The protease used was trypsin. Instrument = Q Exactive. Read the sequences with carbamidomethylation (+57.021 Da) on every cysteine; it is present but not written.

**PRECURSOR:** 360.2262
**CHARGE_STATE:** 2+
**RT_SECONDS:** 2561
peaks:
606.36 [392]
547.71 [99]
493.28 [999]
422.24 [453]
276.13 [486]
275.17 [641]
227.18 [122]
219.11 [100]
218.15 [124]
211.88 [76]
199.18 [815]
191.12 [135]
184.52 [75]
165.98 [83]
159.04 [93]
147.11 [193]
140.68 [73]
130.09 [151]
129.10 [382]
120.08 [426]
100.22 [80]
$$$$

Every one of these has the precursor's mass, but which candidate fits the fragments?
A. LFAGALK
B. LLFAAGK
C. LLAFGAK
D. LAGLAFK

(C)

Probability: 0.99
Interpreted peaks: y1 at 147.11; y2 at 218.15; y3 at 275.17; y4 at 422.24; y5 at 493.28; y6 at 606.36; b2 at 227.18; y1-H2O at 129.10; y1-NH3 at 130.09; a2 at 199.18; internal AF-CO at 191.12; internal AF at 219.11; internal AFG at 276.13; imm F at 120.08